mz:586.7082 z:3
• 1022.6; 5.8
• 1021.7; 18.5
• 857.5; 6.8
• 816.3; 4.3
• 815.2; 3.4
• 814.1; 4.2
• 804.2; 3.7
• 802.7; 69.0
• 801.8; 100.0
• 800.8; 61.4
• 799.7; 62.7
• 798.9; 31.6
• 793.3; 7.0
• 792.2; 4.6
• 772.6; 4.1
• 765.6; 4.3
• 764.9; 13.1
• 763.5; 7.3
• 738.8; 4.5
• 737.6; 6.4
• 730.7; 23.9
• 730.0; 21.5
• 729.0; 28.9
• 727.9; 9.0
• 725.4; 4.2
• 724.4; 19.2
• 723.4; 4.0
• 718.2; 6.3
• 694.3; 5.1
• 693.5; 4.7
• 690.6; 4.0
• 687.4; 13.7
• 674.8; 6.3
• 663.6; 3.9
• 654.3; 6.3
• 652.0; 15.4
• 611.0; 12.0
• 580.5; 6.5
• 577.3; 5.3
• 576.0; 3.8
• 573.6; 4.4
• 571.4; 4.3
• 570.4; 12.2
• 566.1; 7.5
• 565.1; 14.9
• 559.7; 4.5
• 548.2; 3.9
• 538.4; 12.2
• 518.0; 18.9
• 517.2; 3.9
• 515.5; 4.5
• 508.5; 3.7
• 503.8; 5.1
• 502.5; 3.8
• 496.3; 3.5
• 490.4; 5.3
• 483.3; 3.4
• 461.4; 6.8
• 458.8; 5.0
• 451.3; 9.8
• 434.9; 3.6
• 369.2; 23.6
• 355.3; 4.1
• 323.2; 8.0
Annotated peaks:
451.3,y1
538.4,y2
724.4,y3
1021.7,y6
737.6,b1
369.2,b1²⁺
518.0,b4²⁺
611.0,b5²⁺
725.4,y3 13C
1022.6,y6 13C
Ranking:
* (tmtpro)-K(tmtpro)PSIWSK(tmtpro) - 90%
Chemical formula: C64[13C]21H139N13[15N]6O19
Calculated monoisotopic mass: 1757.1021 Da
Mass error: +0.4 ppm
Backbone bonds with an ion: 4 of 6
Organism: Homo sapiens
Neutral mass: 1757.103 Da
Order not fixed by the main ion series: P2-I4

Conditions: Origin (species): Homo sapiens. Recorded for this sample: material: retina (macular punch inferior to fovea); mixed in multiplex: post-mortem interval 12 h and 18 h, 7 donors; fraction: high pH fraction 40% acetonitrile. Digest: trypsin. Acquisition details: instrument Orbitrap Eclipse, fragmentation CID. Expect fragment mass errors of up to 0.5 m/z.